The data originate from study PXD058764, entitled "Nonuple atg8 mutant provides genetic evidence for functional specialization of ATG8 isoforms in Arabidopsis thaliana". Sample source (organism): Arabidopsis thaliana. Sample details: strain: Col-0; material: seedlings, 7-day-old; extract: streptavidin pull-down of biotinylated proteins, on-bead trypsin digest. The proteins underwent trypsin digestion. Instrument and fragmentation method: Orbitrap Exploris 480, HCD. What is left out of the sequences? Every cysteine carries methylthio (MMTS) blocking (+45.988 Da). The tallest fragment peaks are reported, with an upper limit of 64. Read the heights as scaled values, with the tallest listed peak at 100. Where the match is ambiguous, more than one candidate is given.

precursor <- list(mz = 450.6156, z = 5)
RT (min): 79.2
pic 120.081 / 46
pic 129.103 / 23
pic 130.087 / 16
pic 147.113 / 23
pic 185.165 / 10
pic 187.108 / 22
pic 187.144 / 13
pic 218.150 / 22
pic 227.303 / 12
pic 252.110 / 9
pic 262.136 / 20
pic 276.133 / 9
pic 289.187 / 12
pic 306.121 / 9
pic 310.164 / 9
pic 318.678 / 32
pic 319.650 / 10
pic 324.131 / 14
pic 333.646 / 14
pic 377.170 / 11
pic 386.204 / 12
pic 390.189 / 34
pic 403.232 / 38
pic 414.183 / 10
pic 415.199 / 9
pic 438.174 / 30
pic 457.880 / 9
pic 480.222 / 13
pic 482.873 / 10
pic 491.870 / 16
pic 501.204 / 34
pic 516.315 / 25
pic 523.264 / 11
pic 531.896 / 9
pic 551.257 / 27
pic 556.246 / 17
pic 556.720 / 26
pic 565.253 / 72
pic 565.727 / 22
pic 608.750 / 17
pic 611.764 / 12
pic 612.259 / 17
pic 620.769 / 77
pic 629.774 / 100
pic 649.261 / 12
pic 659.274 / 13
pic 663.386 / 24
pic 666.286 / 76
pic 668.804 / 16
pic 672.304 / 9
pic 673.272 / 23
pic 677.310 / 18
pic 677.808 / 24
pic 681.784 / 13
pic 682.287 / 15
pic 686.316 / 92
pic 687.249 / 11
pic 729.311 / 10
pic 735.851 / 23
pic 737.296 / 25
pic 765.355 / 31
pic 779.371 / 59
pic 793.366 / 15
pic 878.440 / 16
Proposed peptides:
1. LGEHNIDVLEGNEQFINAAK and a calcium ion in place of two protons (+37.947 Da), position not fixed by the fragments [90%]
From protein: Trypsin (P00761)
Species: Sus scrofa
Precursor neutral mass: 2248.042 Da
Explained peaks:
120.081 → immonium F
129.103 → y1-H2O
130.087 → y1-NH3
147.113 → y1
218.150 → y2
252.110 → int(HN)
276.133 → b5^2
289.187 → y3
306.121 → int(GEH-H2O)
324.131 → int(GEH)
386.204 → y4-NH3
390.189 → b7^2
403.232 → y4
438.174 → int(GEHN)
480.222 → int(HNID)
516.315 → y5
523.264 → a5
551.257 → b5
556.246 → y10-H2O^2
565.253 → y10^2
620.769 → y11-H2O^2
629.774 → y11^2
663.386 → y6
677.310 → y12-H2O^2
677.808 → y12-NH3^2
686.316 → y12^2
735.851 → y13^2
779.371 → b7
793.366 → y14^2
878.440 → b8